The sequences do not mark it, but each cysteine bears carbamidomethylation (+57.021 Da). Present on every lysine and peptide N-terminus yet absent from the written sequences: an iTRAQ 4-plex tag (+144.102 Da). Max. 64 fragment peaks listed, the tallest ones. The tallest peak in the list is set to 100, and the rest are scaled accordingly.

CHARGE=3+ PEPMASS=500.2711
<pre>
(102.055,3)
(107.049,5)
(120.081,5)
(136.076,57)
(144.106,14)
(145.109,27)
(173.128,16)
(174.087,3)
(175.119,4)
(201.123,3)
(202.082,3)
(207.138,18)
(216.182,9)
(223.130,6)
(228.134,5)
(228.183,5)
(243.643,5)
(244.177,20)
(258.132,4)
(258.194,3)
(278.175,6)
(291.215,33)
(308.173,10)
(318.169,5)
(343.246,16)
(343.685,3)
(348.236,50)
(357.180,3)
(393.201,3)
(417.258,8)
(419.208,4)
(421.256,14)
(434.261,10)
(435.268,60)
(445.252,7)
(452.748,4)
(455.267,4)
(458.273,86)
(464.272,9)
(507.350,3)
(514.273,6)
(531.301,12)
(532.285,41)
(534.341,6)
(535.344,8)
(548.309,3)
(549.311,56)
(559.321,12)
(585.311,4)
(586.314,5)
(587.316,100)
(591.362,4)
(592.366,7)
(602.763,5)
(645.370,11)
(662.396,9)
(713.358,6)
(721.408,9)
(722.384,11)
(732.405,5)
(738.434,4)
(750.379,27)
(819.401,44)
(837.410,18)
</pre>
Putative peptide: VVDEYSLNSGK
Posterior probability: 99%
PTMs: only the fixed ones
Precursor error: -0.3 ppm
Matched intensity: 77%
Cleavages seen: 10 of 10
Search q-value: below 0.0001
Protein: Hexokinase-1 (Hk1, P17710)
Location: 784-794
Neutral mass: 1497.791 Da
Residues the ladder does not order: none
What each peak is: 587.316 b4 | 458.273 b3 | 435.268 y3 | 136.076 immonium Y | 549.311 y4 | 348.236 y2 | 819.401 b6-H2O | 532.285 y4-NH3 | 291.215 y1 | 145.109 intact tag | 750.379 b5 | 244.177 b1 | 837.410 b6 | 173.128 int(SL-CO) | 343.246 b2 | 559.321 a4 | 531.301 y4-H2O | 722.384 a5 | 645.370 y5-NH3 | 216.182 a1 | 662.396 y5 | 417.258 y3-H2O | 228.134 int(LN) | 732.405 y6-NH3 | 202.082 int(NS) | 102.055 immonium E | 174.087 int(NS-CO) | 201.123 int(SL)

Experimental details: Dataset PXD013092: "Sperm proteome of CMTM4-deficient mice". The analysed material came from Mus musculus. Recorded for this sample: material: sperm; itraq mix: Cmtm4 knockout and wild type. Proteolytic enzyme: trypsin. Mass spectrometer: Q Exactive.